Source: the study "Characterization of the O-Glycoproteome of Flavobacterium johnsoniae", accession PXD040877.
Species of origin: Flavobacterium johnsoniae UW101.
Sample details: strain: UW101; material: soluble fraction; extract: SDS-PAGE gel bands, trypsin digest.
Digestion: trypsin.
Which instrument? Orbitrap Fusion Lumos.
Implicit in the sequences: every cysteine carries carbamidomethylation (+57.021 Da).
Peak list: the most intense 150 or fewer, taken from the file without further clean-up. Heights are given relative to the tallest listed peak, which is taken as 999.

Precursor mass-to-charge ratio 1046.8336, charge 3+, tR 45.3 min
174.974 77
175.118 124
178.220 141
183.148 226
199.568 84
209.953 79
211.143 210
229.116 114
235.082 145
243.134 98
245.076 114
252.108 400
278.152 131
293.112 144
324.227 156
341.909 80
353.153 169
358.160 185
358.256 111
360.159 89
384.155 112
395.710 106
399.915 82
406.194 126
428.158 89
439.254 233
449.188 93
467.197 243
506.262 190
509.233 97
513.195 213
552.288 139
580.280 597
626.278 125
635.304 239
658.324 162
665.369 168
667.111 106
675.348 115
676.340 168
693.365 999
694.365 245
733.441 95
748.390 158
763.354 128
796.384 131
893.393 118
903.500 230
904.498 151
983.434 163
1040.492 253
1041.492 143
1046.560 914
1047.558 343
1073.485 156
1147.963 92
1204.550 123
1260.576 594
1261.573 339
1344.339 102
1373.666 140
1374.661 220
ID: NHTNILPILDENNNYIGYYEIEDIMK [0.99]
Monoisotopic mass: 3137.5016 Da
Explained intensity: 69%
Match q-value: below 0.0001
Organism: Flavobacterium johnsoniae
Observed mass: 3137.479 Da
Order taken from the database: N1-H2, L9-Y15, G17-Y18, Y19-E20, D23-I24, M25-K26
Identified fragments: {"183.148": "internal LP-CO", "211.143": "internal LP", "229.116": "internal LD", "235.082": "b(2)-NH3", "243.134": "internal EI", "245.076": "internal DE", "252.108": "b(2)", "278.152": "y(2)", "293.112": "internal YE", "324.227": "internal ILP", "353.153": "b(3)", "358.160": "internal LDE", "360.159": "internal DIM", "384.155": "internal GYY", "395.710": "b(7) 2+", "406.194": "internal YEI", "439.254": "internal PILD", "449.188": "b(4)-H2O", "467.197": "b(4)", "506.262": "y(4)", "513.195": "internal GYYE", "552.288": "a(5)", "580.280": "b(5)", "635.304": "y(5)", "665.369": "a(6)", "675.348": "b(6)-H2O", "676.340": "b(6)-NH3", "693.365": "b(6)", "694.365": "b(6) isotope", "748.390": "y(6)", "903.500": "b(8)", "904.498": "b(8) isotope", "1040.492": "y(8)", "1041.492": "y(8) isotope", "1260.576": "y(10)", "1261.573": "y(10) isotope", "1373.666": "y(11)", "1374.661": "y(11) isotope"}